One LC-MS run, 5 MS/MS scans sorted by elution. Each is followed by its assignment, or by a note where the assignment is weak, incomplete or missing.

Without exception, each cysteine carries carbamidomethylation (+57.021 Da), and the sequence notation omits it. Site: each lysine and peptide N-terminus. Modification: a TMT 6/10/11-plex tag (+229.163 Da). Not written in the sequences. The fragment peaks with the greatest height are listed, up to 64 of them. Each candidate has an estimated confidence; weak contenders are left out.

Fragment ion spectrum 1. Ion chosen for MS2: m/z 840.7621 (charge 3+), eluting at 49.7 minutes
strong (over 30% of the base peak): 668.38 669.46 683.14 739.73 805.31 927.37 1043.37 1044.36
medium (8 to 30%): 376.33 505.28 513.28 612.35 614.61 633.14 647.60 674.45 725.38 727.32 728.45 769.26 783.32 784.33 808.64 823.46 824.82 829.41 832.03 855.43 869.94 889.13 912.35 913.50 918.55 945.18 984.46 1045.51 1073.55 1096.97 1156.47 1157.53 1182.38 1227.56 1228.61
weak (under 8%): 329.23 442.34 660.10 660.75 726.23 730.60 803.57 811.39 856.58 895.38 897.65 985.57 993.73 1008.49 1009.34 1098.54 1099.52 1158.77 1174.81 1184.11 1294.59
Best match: VLAVN[+0.9840]QENEHLMEDYEK (0.85); or VLAVNQ[+0.9840]ENEHLMEDYEK (0.10)
Same sequence; the site is what is uncertain.
Ion assignments (best match):
b1: 329.23
y1: 376.33
b2: 442.34
y2: 505.28
b3: 513.28
b4: 612.35
b9^2+: 614.61
y8^2+: 647.60
y3: 668.38
b10^2+: 683.14
b5: 727.32
b5 isotope: 728.45
b11^2+: 739.73
y10^2+: 769.26
y4: 783.32
y4 isotope: 784.33
b12^2+: 805.31
b6: 855.43
b6 isotope: 856.58
y5-NH3: 895.38
y5: 912.35
b14^2+: 927.37
b7: 984.46
b7 isotope: 985.57
b15^2+: 1008.49
y6: 1043.37
y6 isotope: 1044.36
y16^2+: 1096.97
b8: 1098.54
b8 isotope: 1099.52
y7: 1156.47
b9: 1227.56

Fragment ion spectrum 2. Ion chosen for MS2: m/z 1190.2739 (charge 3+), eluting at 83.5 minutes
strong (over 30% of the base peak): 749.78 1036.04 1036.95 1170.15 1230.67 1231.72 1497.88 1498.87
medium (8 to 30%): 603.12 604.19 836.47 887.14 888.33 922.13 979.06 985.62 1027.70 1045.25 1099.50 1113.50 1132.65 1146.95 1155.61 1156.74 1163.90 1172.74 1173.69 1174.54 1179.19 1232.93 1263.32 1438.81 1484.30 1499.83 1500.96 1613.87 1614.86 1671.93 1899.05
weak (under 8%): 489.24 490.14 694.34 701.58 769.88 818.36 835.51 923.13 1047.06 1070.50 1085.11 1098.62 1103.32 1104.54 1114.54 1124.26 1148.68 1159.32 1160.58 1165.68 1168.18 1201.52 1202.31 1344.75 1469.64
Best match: EEDFHPELESLDGDLDPGLPSTEDVILK with an M+1 precursor (0.90)
Ion assignments:
y2: 489.24
b3: 603.12
b3 isotope: 604.19
y4: 701.58
y12^2+: 749.78
b14^2+: 922.13
b16^2+: 1036.04
y27^3+: 1070.50
b7: 1113.50
b7 isotope: 1114.54
b19-H2O^2+: 1160.58
y9: 1230.67
y12: 1497.88

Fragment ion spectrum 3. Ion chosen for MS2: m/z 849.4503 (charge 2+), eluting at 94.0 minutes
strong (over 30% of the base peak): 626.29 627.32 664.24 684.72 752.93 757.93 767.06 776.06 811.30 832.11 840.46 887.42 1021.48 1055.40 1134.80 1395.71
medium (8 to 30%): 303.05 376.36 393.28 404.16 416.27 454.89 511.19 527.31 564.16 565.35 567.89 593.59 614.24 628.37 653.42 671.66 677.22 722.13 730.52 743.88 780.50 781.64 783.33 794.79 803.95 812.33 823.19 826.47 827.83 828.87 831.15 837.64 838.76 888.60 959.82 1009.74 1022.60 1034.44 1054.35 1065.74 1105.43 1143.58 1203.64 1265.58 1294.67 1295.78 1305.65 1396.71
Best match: YSIAFPLLCTHF (0.99)
Ion assignments:
y2: 303.05
b1: 393.28
y3: 404.16
y4: 564.16
y11^2+: 653.42
b4: 664.24
y5: 677.22
b11^2+: 767.06
a5: 783.33
b5: 811.30
b5 isotope: 812.33
parent-H2O^2+: 840.46
y7: 887.42
y7 isotope: 888.60
b7: 1021.48
b7 isotope: 1022.60
y8: 1034.44
y9: 1105.43
b8: 1134.80
b9: 1294.67
b9 isotope: 1295.78
y11: 1305.65
b10: 1395.71
b10 isotope: 1396.71

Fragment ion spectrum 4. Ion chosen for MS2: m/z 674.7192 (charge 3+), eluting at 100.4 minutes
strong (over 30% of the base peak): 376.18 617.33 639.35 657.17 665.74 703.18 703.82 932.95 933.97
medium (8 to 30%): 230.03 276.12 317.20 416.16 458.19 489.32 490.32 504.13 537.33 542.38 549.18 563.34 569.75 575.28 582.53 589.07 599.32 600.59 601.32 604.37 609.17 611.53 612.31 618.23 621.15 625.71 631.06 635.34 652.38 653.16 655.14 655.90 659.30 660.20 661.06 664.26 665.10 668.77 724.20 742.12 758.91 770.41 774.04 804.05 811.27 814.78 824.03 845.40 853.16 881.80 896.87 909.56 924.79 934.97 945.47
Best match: SVFIIFFQGDQLK, carrying a sodium ion in place of a proton (+21.982 Da) at an undetermined site (0.90)
Ion assignments:
b1: 317.20
y1: 376.18
b2: 416.16
y2: 489.32
b7^2+: 542.38
b3: 563.34
y3-H2O: 599.32
y3: 617.33
y3 isotope: 618.23
parent-H2O^3+: 668.77
b10^2+: 703.18
y11^2+: 804.05
y5: 811.27
b12^2+: 824.03

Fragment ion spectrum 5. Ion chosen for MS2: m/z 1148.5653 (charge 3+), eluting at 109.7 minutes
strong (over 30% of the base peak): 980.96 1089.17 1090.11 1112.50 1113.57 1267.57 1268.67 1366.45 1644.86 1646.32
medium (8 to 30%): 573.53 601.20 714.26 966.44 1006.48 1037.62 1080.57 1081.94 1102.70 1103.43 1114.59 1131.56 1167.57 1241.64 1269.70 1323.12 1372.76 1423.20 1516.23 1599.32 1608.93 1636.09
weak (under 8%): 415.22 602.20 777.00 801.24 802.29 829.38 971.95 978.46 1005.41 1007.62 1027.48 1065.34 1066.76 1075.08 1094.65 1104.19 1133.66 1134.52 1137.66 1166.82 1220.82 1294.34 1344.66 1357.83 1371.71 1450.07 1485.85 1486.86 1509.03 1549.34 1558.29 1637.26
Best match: GQWLSGFFDYGSFSEIMQPWAQTVVVGR plus a sodium ion in place of a proton (+21.982 Da), site not determined (0.40); or something else (0.60)
Ion assignments:
b3: 601.20
b3 isotope: 602.20
b4: 714.26
b5: 801.24
y8: 829.38
b7: 1005.41
y19^2+: 1089.17
b17^2+: 1102.70
y10: 1112.50
b8-H2O: 1134.52
b9: 1267.57
y12: 1371.71

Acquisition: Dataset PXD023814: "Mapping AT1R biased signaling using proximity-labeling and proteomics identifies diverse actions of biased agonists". The sample originates from Homo sapiens. Recorded for this sample: material: cells (streptavidin-enriched proximity-labeled proteins); genotype: doxycycline-inducible AT1R-APEX overexpression; extract: biotin-streptavidin enrichment; method: TMT multiplexed labeling, Orbitrap. For digestion, trypsin was used. Peptides were fragmented with CID. MS2 resolution: low (0.5 m/z tolerance).